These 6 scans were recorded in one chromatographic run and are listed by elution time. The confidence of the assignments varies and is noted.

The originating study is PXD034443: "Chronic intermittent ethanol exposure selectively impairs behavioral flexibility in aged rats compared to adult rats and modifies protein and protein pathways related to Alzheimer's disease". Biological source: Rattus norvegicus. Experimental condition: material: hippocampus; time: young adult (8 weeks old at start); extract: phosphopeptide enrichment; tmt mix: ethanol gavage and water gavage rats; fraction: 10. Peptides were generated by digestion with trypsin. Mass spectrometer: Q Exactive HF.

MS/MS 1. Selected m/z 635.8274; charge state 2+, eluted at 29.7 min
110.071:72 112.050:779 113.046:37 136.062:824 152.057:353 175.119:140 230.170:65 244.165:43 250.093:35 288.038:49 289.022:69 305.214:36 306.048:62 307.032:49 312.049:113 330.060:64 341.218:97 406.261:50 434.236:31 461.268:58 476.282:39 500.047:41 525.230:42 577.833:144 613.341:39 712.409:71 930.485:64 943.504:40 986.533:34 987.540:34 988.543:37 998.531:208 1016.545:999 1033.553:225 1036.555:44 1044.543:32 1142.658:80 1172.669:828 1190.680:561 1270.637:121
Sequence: [+304.2071]-S[+79.9663]SVHSTLR
Reliability: leaning
Competing matches: [+304.2071]-SS[+79.9663]VHSTLR (doubtful)
Same sequence; the site is what is uncertain.
Ion assignments for the leading candidate: {"110.07": "imm(H)", "175.12": "y1", "305.21": "tag ion", "461.27": "b2-H3PO4", "476.28": "y4", "613.34": "y5", "712.41": "y6"}

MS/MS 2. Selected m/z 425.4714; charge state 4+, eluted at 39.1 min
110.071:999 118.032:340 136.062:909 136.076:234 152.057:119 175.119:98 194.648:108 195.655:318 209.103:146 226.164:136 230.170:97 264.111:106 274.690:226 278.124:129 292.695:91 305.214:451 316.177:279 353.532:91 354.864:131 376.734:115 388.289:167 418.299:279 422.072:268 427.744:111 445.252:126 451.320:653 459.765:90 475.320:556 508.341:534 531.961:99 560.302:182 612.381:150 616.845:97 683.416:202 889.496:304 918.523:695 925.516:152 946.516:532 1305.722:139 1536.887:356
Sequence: [+304.2071]-IGHAHS[+79.9663]GM[+15.9949]GK[+304.2071]
Reliability: confident
Mods: a TMTpro tag on the N-terminus, phosphorylation on S6, oxidation on M8 and a TMTpro tag on K10
Backbone bonds with an ion: 6 of 9
Ion assignments: {"110.07": "imm(H)", "209.10": "HA internal", "226.16": "y1^2", "305.21": "tag ion", "418.30": "b1", "445.25": "b6-H3PO4^2", "451.32": "y1", "475.32": "b2", "508.34": "y2", "612.38": "b3", "683.42": "b4", "889.50": "b6-H3PO4", "946.52": "b7-H3PO4"}

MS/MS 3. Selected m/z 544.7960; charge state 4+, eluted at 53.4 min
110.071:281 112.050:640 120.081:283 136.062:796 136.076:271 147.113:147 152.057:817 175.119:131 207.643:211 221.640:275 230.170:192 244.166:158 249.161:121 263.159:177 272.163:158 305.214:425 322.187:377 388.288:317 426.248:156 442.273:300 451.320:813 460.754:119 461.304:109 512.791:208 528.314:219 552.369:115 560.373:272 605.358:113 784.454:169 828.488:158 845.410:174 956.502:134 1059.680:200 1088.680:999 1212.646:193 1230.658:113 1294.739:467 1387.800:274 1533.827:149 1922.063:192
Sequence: [+304.2071]-HTFK[+304.2071]GDYS[+79.9663]TK[+304.2071]
Reliability: confident
Mods: a TMTpro tag on the N-terminus, a TMTpro tag on K4, phosphorylation on S8 and a TMTpro tag on K10
Backbone bonds with an ion: 5 of 9
Ion assignments: {"110.07": "imm(H)", "120.08": "imm(F)", "136.08": "imm(Y)", "221.64": "b1^2", "263.16": "b2-H2O^2", "272.16": "b2^2", "305.21": "tag ion", "442.27": "b1", "451.32": "y1", "552.37": "y2", "605.36": "K[+304.2071]GD internal", "784.45": "y4-H3PO4", "956.50": "y6-H3PO4", "1294.74": "b6"}

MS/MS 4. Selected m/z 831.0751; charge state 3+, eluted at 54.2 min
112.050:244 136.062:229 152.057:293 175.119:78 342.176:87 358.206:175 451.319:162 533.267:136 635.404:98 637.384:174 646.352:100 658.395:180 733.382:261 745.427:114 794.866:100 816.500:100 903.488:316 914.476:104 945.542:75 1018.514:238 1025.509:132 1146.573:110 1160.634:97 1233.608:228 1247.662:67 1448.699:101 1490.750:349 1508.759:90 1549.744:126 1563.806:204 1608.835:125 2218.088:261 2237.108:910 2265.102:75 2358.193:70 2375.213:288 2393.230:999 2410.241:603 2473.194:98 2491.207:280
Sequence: [+304.2071]-RQS[+79.9663]SVTSQSQDVASLSSPSR
Reliability: tentative
Competing matches: [+304.2071]-RQSS[+79.9663]VTSQSQDVASLSSPSR (tentative)
Same sequence; the site is what is uncertain.
Ion assignments for the leading candidate: {"175.12": "y1", "342.18": "y3-NH3", "533.27": "y5", "646.35": "y6", "658.40": "b3-H3PO4", "733.38": "y7", "745.43": "b4-H3PO4", "794.87": "b11^2", "903.49": "y9", "945.54": "b6-H3PO4", "1018.51": "y10", "1025.51": "b6-H2O", "1146.57": "y11", "1160.63": "b8-H3PO4", "1233.61": "y12", "1247.66": "b9-H3PO4", "1448.70": "y14", "1490.75": "b11-H3PO4", "1549.74": "y15", "2491.21": "prec"}

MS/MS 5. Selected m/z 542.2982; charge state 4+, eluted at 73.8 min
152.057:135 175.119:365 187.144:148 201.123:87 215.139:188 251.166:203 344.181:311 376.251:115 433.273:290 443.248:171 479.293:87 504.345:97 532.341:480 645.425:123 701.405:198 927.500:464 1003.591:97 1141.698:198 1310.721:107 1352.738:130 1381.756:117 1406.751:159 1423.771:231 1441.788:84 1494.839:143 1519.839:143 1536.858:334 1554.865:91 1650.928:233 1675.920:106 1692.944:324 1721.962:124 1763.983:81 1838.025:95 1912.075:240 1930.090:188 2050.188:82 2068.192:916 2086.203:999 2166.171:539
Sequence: [+304.2071]-AGVLASLRS[+79.9663]PEAEAVRR
Reliability: fairly confident
Competing matches: [+304.2071]-AGVLAS[+79.9663]LRSPEAEAVRR (doubtful)
Same sequence; the site is what is uncertain.
Mods: a TMTpro tag on the N-terminus and phosphorylation on S9
Backbone bonds with an ion: 8 of 16
Ion assignments for the leading candidate: {"175.12": "y1", "251.17": "y4^2", "376.25": "b1", "433.27": "b2", "504.35": "a3", "532.34": "b3", "645.43": "b4", "701.41": "y6", "927.50": "y8", "1141.70": "b9-H3PO4", "1352.74": "y12-H3PO4", "1423.77": "y13-H3PO4", "1536.86": "y14-H3PO4", "1692.94": "y16-H3PO4", "2166.17": "prec"}

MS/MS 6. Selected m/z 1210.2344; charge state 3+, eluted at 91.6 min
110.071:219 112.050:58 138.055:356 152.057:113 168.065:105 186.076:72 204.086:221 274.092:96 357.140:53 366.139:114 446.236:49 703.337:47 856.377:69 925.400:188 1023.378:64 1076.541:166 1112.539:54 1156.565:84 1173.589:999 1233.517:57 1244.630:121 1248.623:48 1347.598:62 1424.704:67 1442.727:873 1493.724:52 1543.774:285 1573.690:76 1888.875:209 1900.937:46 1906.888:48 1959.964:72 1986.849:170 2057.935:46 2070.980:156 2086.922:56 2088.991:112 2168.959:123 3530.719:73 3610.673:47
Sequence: [+42.0106]-AADGVDERS[+79.9663]PLLSASHSGNVTPTAPPYLQESSPR
Reliability: fairly confident
Mods: acetylation on the N-terminus and phosphorylation on S9
Backbone bonds with an ion: 13 of 33
Ion assignments: {"110.07": "imm(H)", "357.14": "b4", "446.24": "y4", "703.34": "y6", "856.38": "b8", "925.40": "b9-H3PO4", "1023.38": "b9", "1076.54": "y9", "1156.57": "y10-NH3", "1173.59": "y10", "1233.52": "b11", "1244.63": "y11", "1248.62": "b12-H3PO4", "1424.70": "y13-H2O", "1442.73": "y13", "1493.72": "b15-H3PO4", "1543.77": "y14", "1573.69": "b15-H2O", "1888.88": "b19-H3PO4", "1900.94": "y18", "1986.85": "b19", "2088.99": "b21-H3PO4", "2168.96": "b21-H2O"}